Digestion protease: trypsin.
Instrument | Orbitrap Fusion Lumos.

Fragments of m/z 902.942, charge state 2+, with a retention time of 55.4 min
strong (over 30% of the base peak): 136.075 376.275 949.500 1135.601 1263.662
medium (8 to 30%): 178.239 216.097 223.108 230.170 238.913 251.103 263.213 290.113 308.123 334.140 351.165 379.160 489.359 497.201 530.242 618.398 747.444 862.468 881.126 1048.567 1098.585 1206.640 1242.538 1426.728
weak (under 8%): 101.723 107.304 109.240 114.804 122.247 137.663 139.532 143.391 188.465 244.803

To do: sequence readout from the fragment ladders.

Charge 2+ and m/z 902.942 put the neutral mass of the precursor at 1803.869 Da.

Series: y; read from: C-terminus; start: water plus a proton (19.018):
y1 376.275: +357.257 = K(+229.16)
y2 489.359: +113.084 = L/I
y3 618.398: +129.039 = E
y4 747.444: +129.046 = E
y5 862.468: +115.024 = D
y6 949.500: +87.032 = S
y7 1048.567: +99.067 = V
y8 1135.601: +87.034 = S
y9 1206.640: +71.039 = A
y10 1263.662: +57.022 = G
y11 1426.728: +163.066 = Y
Whole peptide (MH+) minus the last y ion: 378.15 = residues not identified by this step

From a start of one proton (1.007), the b ions read from the N-terminal end:
b2 251.103: +250.096 = a gap (could be S + Y, in either order)
b3 308.123: +57.020 = G
b4 379.160: +71.037 = A

The steps fix [250.096]GAYGASVSDEELK[TMT6plex], where a mass stands for residues that they leave open. Leu and Ile weigh the same, so both are written L.

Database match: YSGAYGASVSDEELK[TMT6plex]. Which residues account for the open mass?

YS weighs 250.095, for the gap of 250.096.
The peptide's calculated mass is 1803.873 Da.

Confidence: very strong
Assignments:
- y1, 376.275
- y2, 489.359
- y3, 618.398
- y4, 747.444
- y5, 862.468
- y6, 949.500
- y7, 1048.567
- y8, 1135.601
- y9, 1206.640
- y10, 1263.662
- y11, 1426.728
- b2, 251.103
- b3, 308.123
- b4, 379.160
- b3-H2O, 290.113
- a2, 223.108
- a4, 351.165
- int SGA, 216.097
- imm(Y), 136.075
- whole tag, 230.170